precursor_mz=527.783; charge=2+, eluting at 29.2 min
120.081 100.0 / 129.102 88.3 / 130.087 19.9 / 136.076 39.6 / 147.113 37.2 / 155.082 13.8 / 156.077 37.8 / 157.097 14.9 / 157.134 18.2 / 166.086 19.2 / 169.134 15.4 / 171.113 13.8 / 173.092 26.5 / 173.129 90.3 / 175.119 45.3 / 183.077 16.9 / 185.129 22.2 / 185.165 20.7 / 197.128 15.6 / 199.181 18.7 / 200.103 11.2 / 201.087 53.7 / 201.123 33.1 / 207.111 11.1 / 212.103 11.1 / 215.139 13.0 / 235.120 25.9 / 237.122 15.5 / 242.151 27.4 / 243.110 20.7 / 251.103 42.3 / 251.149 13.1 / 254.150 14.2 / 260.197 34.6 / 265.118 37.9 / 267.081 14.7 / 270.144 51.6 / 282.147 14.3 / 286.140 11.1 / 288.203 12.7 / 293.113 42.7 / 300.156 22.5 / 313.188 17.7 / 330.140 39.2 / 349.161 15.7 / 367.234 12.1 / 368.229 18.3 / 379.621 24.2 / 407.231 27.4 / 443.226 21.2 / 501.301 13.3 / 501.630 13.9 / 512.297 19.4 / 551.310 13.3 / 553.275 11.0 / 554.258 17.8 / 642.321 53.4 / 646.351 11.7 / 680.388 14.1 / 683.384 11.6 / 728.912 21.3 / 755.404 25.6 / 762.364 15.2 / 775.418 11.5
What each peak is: 156.077 y1 +H, 243.110 y2 +S, 330.140 y3 +S, 443.226 y4 +I, 642.321 y6 +AQ, 755.404 y7 +I, 201.087 b2 +EA, 300.156 b3 +V, 553.275 y5-H2O, 554.258 y5-NH3, 183.077 b2-H2O, 282.147 b3-H2O, 173.092 a2, 313.188 int. IAQ
Best match: EAVIAQISSH
Match confidence: 99%
Intensity explained: 23% | Backbone bonds with an ion: 7 of 9 | Observed mass: 1053.551 Da | Peptide ends: one end was not made by the enzyme | Stretches of unproven order: E1-A2, A5-Q6

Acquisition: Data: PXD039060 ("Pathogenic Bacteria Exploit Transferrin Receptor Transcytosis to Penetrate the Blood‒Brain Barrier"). Sample organism: Homo sapiens. Sample details: strain: HBMEC (human brain microvascular endothelial cells). Digest: trypsin. Instrument: Q Exactive HF; fragmentation: HCD.